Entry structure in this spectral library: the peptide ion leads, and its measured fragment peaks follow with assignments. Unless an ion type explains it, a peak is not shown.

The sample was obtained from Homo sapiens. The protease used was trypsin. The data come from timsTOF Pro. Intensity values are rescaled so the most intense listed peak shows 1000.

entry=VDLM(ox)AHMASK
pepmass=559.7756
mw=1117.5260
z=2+
m/z       Intensity assignment
-----------------------------
234.147   107       y2
269.107   60        int(HM)
305.183   175       y3
322.664   37        y6 2+
328.188   150       b3
340.142   236       int(AHM)
356.137   65        int(M(ox)AH)
364.185   86        y7-CH4SO 2+
376.152   71        int(DLM(ox))
396.184   146       y7 2+
411.184   170       int(AHMA)
418.213   39        y4-H2O
420.726   192       y8-CH4SO 2+
427.179   41        int(HMAS)
436.223   390       y4
443.717   47        y8-H2O 2+
447.190   37        int(DLM(ox)A)
452.724   354       y8 2+
469.227   69        int(LM(ox)AH)
475.223   83        b4
478.237   240       y9-CH4SO 2+
487.178   84        int(M(ox)AHM)
510.238   313       y9 2+
518.265   64        a5
527.772   326       parent-CH4SO 2+
546.256   38        b5
550.769   67        parent-H2O 2+
555.272   51        y5-H2O
556.253   104       y5-NH3
573.281   666       y5
619.319   102       b6-CH4SO
626.307   132       y6-H2O
644.319   1000      y6
655.324   149       a6
683.319   197       b6
727.354   594       y7-CH4SO
750.364   56        b7-CH4SO
773.335   73        y7-H2O
791.353   650       y7
814.358   127       b7
821.399   54        b8-CH4SO
840.439   280       y8-CH4SO
857.405   33        a8
885.394   160       b8
904.439   323       y8
908.427   33        b9-CH4SO
954.418   32        b9-H2O
955.467   359       y9-CH4SO
972.432   64        b9
1019.458  450       y9
Estimated probability: 0.99

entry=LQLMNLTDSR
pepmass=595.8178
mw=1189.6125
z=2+
m/z       Intensity assignment
-----------------------------
242.153   142       b2
262.152   27        y2
355.233   115       b3
359.174   34        y3-H2O
377.176   97        y3
461.204   40        y4-NH3
478.228   200       y4
530.267   175       y9-H2O 2+
539.274   27        y9 2+
583.288   80        b5-NH3
591.308   187       y5
688.336   109       y6-NH3
705.352   493       y6
819.363   27        y7-NH3
836.396   616       y7
929.469   45        b8
932.450   71        y8-NH3
949.477   1000      y8
1060.517  111       y9-NH3
Estimated probability: 0.99

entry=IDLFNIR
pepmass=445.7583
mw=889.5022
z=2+
m/z       Intensity assignment
-----------------------------
228.135   26        int(NI)
229.119   16        b2
271.178   32        y2-NH3
324.193   12        b3-H2O
342.204   14        b3
375.200   49        int(LFN)
376.189   37        int(DLF)
384.235   11        y3-H2O
385.220   87        y3-NH3
402.249   182       y3
532.292   37        y4-NH3
549.316   534       y4
603.319   14        b5
662.400   756       y5
759.413   108       y6-H2O
760.405   54        y6-NH3
777.427   1000      y6
Estimated probability: 0.99